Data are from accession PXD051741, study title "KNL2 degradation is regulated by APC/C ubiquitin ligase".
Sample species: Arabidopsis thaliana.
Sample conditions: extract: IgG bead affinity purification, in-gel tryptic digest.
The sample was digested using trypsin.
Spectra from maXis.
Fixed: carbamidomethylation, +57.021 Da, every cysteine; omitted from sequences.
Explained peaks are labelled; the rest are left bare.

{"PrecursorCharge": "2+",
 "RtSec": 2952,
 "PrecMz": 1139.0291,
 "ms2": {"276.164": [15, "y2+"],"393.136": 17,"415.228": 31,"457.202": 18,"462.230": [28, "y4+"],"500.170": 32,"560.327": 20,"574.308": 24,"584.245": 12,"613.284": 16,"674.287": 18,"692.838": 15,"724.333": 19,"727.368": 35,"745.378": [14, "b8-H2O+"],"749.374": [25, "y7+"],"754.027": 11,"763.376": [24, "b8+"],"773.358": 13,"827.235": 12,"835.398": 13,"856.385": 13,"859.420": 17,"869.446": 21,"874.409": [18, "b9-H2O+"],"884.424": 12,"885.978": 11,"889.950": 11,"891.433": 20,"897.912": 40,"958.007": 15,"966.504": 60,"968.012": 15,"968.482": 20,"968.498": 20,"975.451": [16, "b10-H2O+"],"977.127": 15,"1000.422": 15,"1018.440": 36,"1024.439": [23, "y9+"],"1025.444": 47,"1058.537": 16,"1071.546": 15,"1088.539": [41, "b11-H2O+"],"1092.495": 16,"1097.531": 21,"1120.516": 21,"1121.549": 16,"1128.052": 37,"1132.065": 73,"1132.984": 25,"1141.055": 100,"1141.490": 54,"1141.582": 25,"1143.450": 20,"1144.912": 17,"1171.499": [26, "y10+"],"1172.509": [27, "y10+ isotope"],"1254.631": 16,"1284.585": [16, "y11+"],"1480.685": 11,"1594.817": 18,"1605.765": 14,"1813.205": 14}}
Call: ILSTSSSSETLFCDSSLADTR
ID confidence: 0.90
Modified residues: only the fixed ones | Chemical formula: C93H153N25O39S | Calculated monoisotopic mass: 2276.0478 Da | Share of listed intensity explained: 18% | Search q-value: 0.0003 | Neutral mass: 2276.044 Da | Stretches of unproven order: I1-S8, E9-T10, C13-D14, S15-L17, A18-D19, T20-R21